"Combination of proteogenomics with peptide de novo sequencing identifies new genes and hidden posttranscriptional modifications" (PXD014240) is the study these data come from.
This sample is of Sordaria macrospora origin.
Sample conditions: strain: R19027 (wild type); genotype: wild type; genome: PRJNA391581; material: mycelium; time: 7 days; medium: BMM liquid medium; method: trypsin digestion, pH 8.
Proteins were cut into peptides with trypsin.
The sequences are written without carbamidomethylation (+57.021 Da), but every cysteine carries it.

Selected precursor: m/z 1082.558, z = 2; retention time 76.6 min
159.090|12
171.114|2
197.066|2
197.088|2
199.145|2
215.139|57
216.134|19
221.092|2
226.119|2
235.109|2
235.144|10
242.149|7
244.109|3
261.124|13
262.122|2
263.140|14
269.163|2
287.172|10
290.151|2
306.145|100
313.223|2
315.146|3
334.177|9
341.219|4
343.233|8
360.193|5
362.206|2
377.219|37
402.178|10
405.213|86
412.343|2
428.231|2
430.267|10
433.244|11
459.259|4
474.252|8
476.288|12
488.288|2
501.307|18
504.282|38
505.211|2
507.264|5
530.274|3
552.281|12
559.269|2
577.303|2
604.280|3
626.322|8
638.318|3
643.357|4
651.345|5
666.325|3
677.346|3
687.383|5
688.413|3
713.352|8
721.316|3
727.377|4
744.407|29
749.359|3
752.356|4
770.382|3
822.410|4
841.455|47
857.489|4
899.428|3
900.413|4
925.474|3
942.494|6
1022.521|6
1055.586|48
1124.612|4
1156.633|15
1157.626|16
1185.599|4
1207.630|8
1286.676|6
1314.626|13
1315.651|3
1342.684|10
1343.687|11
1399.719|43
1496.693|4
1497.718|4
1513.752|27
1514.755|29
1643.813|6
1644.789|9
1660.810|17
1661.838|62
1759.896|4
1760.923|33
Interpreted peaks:
159.090,immonium W
171.114,LG internal
199.145,VV internal
215.139,y2
216.134,SK internal
235.109,AY internal
235.144,YV-CO internal
244.109,GW internal
263.140,YV internal
269.163,ASK-H2O internal
287.172,ASK internal
306.145,b3
315.146,GWA internal
334.177,AYV internal
343.233,y3
362.206,YVV internal
377.219,a4
402.178,GWAS internal
405.213,b4
428.231,LGWA internal
430.267,y4
433.244,AYVV internal
476.288,a5
501.307,y5
504.282,b5
651.345,b6
687.383,y6
727.377,y7-NH3
744.407,y7
822.410,b8
857.489,y8
1055.586,y10
1156.633,y11
1157.626,y11 iso1
1342.684,y13
1343.687,y13 iso1
1399.719,y14
1513.752,y15
1514.755,y15 iso1
1643.813,y16-NH3
1660.810,y16
1759.896,y17
Proposed peptide: AAYVVFNGGETPTLGWASKPV (confidence 99%)
Bond coverage: 15 of 20 | Neutral mass: 2163.101 Da